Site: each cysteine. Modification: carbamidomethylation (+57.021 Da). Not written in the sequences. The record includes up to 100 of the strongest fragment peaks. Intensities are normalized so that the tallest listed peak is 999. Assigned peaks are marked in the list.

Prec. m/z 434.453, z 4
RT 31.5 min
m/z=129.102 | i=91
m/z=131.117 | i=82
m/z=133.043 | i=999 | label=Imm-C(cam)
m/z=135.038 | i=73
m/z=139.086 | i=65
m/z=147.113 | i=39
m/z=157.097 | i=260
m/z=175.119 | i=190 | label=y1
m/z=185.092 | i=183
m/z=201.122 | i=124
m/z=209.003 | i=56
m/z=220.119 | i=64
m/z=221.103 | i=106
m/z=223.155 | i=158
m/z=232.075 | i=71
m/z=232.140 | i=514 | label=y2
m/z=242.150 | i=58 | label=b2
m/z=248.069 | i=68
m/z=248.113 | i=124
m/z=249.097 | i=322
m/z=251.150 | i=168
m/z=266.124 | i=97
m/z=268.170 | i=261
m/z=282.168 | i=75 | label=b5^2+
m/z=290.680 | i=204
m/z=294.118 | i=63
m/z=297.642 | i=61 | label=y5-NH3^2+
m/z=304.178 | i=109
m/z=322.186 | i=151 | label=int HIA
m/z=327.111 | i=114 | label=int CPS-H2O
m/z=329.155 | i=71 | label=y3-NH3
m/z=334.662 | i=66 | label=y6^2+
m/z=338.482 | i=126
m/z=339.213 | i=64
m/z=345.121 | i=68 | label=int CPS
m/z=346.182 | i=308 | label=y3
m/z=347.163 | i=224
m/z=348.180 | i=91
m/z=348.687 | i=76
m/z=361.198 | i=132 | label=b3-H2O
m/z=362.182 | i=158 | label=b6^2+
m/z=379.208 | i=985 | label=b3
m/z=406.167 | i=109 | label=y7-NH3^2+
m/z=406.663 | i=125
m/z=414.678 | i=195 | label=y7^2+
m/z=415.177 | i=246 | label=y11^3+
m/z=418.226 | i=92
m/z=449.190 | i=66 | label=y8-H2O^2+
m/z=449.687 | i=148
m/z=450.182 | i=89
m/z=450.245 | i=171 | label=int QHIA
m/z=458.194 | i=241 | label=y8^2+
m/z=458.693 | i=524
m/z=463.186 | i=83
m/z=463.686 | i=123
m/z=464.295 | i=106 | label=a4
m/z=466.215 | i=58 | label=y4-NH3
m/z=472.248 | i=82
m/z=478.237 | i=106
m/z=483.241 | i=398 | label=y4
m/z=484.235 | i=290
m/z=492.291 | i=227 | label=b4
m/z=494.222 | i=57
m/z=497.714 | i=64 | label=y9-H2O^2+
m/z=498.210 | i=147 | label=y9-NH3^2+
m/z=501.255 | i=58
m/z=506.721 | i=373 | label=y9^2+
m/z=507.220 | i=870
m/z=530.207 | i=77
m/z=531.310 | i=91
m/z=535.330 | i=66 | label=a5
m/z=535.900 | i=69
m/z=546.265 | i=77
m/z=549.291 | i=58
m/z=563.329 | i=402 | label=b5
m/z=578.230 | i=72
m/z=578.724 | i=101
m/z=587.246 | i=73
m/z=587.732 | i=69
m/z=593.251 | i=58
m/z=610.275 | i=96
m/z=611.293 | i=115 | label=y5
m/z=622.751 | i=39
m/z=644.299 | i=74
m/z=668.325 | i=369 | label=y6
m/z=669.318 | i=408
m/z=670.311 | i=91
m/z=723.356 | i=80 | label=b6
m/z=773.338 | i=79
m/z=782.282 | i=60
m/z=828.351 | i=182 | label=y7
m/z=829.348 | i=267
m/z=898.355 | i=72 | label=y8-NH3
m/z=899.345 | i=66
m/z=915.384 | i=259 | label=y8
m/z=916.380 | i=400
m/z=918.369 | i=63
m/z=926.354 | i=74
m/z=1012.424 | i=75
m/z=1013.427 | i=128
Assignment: LQHIACPSCGQHNGR
Confidence in the match: very strong, 99%
Modified residues: only the fixed ones | Formula: C69H111N27O22S2 | Theoretical neutral mass: 1733.7838 Da | From protein: Large ribosomal subunit protein bL32 (rpmF, A0A9R0NTH6) | Protein's organism: Amycolatopsis mediterranei | Residues the ladder does not order: L1-Q2

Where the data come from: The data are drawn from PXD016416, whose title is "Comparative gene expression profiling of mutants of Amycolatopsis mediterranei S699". Organism of origin: Amycolatopsis mediterranei S699. Sample details: material: cells. For digestion, trypsin was used. Instrument | Q Exactive.